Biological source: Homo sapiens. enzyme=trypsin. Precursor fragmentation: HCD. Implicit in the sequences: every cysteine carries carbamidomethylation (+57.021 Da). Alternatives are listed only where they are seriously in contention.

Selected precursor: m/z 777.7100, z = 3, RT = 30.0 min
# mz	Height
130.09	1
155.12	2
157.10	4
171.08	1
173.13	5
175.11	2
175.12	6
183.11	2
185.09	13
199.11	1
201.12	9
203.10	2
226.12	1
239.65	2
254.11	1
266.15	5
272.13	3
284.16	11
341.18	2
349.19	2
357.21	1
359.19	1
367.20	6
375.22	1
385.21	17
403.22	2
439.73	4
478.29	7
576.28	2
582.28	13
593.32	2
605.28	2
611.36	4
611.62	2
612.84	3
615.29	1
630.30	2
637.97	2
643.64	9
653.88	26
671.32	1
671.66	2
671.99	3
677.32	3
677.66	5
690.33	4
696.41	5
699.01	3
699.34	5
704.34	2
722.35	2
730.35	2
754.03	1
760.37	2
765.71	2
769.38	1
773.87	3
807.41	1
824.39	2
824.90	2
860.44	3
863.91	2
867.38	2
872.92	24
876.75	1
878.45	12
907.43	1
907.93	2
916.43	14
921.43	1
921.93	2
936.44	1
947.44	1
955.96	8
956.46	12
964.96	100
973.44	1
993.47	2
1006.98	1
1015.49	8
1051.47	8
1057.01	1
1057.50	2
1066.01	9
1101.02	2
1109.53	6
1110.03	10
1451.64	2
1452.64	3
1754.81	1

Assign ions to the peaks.
GV internal: 157.10
a2: 173.13
TT-CO internal: 175.11
y1: 175.12
b2-H2O: 183.11
PS internal: 185.09
TP internal: 199.11
b2: 201.12
TT internal: 203.10
y3++: 239.65
DGV internal: 272.13
b3-H2O: 284.16
a4: 375.22
b4-H2O: 385.21
b4: 403.22
y7++: 439.73
y3: 478.29
y4: 593.32
y10++: 630.30
y18+++: 677.32
y18+++ 13C: 677.66
y12++: 730.35
y13++: 773.87
y14++: 824.39
y7-H2O: 860.44
y15-H2O++: 863.91
y15++: 872.92
y7: 878.45
y16-H2O++: 907.43
y16-NH3++: 907.93
y16++: 916.43
y17-H2O++: 955.96
y17-NH3++: 956.46
y17++: 964.96
y8: 993.47
y18-NH3++: 1006.98
y18++: 1015.49
y19-H2O++: 1057.01
y19-NH3++: 1057.50
y19++: 1066.01
y20-NH3++: 1101.02
y20++: 1109.53
y20++ 13C: 1110.03

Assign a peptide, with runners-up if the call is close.
LSTTPSPTSSLHEDGVEDFRR
Est. probability: 0.99